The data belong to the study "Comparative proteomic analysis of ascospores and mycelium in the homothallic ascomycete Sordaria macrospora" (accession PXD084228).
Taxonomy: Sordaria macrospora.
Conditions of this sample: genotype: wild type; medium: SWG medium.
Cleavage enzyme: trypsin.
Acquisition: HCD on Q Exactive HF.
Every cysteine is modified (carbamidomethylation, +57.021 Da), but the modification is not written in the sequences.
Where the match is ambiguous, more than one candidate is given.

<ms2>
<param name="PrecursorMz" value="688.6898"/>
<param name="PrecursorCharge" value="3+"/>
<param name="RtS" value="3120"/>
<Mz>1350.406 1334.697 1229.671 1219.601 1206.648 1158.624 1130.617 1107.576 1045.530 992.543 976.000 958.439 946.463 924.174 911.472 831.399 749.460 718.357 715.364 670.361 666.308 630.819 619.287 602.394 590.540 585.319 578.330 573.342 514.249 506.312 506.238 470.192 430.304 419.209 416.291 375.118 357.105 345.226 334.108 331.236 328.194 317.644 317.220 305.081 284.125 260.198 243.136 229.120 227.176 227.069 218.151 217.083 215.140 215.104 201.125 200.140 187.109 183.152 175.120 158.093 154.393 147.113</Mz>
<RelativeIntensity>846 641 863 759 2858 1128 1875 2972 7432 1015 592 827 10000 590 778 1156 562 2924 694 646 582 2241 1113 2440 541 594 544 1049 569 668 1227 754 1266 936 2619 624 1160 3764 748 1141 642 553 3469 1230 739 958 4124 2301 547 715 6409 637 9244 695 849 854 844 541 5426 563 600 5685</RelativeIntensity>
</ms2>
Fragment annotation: 147.11 = y1; 260.20 = y2; 317.22 = y3; 416.29 = y4; 602.39 = y6; 749.46 = y7; 992.54 = y9; 1107.58 = y10; 1206.65 = y11; 911.47 = y17 2+; 976.00 = y18 2+; 243.14 = b2; 215.14 = a2; 375.12 = internal-DDGS
Peptide: LEDDGSLKVDENFSVVGLK
Confidence in the match: very strong
Modifications: none
Formula: C90H146N22O33
Share of listed intensity explained: 34%
Cleavages seen: 11 of 18
Protein match: Rieske domain-containing protein (SMACR_09295, A0A8S9A1D5)
Location: 439-457